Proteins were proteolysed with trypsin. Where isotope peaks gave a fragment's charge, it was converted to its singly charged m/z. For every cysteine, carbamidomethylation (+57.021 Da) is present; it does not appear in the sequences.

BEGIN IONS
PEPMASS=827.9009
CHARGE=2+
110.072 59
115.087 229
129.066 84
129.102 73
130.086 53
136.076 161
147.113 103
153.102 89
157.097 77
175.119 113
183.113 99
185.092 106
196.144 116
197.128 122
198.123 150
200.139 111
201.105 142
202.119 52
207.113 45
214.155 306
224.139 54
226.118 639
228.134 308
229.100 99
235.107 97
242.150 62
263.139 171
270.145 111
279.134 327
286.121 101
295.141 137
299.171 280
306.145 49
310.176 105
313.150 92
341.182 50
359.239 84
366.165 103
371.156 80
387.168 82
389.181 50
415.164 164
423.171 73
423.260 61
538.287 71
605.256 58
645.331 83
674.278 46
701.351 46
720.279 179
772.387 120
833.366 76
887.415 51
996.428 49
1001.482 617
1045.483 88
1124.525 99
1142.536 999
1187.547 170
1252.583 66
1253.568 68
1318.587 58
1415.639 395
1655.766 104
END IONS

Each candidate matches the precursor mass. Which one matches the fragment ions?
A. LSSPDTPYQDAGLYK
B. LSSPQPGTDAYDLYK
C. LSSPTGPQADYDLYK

LSSPQPGTDAYDLYK (B). Ion types: b and y; matched: 3 for A, 9 for B and 6 for C.

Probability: 0.99
Ion assignments:
- 129.102: y1-H2O+
- 130.086: y1-NH3+
- 136.076: Y immonium
- 147.113: y1+
- 183.113: b2-H2O+
- 270.145: b3-H2O+
- 295.141: internal-SPQ-H2O
- 310.176: y2+
- 313.150: internal-SPQ
- 371.156: internal-PGTD
- 423.260: y3+
- 538.287: y4+
- 605.256: internal-PGTDAY
- 701.351: y5+
- 772.387: y6+
- 887.415: y7+
- 1045.483: y9+
- 1124.525: y10-H2O+
- 1142.536: y10+
- 1252.583: y11-H2O+
- 1253.568: y11-NH3+